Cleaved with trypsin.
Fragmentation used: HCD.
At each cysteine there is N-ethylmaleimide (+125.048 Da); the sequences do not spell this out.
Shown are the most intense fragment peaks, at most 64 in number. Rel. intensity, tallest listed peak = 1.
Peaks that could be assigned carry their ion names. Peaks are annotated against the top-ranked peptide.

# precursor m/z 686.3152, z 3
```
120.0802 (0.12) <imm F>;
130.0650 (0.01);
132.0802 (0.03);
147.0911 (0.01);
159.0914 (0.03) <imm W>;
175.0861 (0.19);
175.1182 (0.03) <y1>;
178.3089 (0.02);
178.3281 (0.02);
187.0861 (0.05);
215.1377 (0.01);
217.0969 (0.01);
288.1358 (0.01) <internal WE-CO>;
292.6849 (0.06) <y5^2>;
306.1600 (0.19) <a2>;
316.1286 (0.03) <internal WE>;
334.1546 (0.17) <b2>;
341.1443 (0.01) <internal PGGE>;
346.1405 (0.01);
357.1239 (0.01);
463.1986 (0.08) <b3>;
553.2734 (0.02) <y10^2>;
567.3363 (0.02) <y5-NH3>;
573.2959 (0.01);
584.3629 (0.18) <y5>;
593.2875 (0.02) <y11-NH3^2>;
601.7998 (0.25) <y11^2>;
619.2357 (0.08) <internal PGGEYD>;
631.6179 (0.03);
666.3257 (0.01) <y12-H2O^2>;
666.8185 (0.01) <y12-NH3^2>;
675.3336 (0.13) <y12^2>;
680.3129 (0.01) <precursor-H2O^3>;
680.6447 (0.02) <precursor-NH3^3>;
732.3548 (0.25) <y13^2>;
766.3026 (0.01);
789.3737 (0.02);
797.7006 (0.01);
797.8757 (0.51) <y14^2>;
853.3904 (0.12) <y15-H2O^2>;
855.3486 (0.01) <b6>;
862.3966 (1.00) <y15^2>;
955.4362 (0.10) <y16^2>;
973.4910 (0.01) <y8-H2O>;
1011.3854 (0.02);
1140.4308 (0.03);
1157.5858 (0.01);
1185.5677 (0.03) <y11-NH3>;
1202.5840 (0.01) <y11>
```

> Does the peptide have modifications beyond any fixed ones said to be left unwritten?
No, none to report.

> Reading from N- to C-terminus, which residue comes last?
Arginine, i.e. R.

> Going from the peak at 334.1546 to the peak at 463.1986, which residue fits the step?
Measured gap 129.0440 versus residue mass 129.0426: a match to glutamate (E).

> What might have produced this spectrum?
FWEMNFPGGEYDPVGRR
P(correct): 0.99

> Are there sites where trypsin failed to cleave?
1, namely after R16.